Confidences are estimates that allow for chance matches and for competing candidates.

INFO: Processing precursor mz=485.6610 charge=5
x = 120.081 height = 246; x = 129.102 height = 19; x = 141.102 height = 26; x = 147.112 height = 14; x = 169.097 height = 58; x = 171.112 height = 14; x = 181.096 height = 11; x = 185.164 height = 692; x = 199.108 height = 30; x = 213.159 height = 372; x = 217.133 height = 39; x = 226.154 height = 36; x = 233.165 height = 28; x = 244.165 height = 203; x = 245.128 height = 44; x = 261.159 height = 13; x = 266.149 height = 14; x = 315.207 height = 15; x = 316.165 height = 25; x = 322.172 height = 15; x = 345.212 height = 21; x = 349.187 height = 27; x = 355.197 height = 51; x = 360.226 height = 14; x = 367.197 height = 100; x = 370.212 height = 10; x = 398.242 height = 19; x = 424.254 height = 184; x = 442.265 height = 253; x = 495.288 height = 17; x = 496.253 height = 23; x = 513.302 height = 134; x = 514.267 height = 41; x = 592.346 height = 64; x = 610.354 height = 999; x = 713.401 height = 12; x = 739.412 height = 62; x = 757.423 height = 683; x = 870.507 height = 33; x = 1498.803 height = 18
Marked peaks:
y4 496.253
y13 1498.803
b2 199.108
y7-H2O 2+ 367.197
b2-H2O 181.096
a2 171.112
imm F 120.081
Best candidate: TPTPSVETLPHLRPFPASSHPR, about even, 60%
Measured neutral mass: 2423.269 Da

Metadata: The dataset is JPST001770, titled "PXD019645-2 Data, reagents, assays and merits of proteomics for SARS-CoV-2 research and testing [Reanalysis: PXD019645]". The digestion used trypsin. For these measurements the instrument was Orbitrap Fusion Lumos.